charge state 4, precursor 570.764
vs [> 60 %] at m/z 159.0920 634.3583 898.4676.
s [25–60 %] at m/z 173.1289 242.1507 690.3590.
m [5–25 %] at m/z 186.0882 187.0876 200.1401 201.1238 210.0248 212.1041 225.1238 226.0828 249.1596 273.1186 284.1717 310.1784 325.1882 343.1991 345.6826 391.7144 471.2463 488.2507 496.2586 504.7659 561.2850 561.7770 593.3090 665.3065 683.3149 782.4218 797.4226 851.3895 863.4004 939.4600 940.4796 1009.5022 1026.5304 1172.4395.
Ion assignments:
* 284.1717 = y2
* 496.2586 = y4
* 593.3090 = y5
* 690.3590 = y6
* 345.6826 = y6++
* 1172.4395 = b11-H2O
* 488.2507 = int(STIW)
* 159.0920 = Imm-W
What it could be:
1. TPDHADYDSSTIWTPPPDHK [possible]
Observed mass: 2279.027 Da
Probable co-eluting peptide: IQTYPNIYK (2+), giving b2 242.1507, y2 310.1784, b3 343.1991, y5 634.3583, y6 797.4226, y7 898.4676, y8 1026.5304

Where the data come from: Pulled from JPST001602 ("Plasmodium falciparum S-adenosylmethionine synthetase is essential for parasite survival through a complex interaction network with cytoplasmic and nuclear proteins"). The digesting enzyme was trypsin. Which fragmentation method? HCD.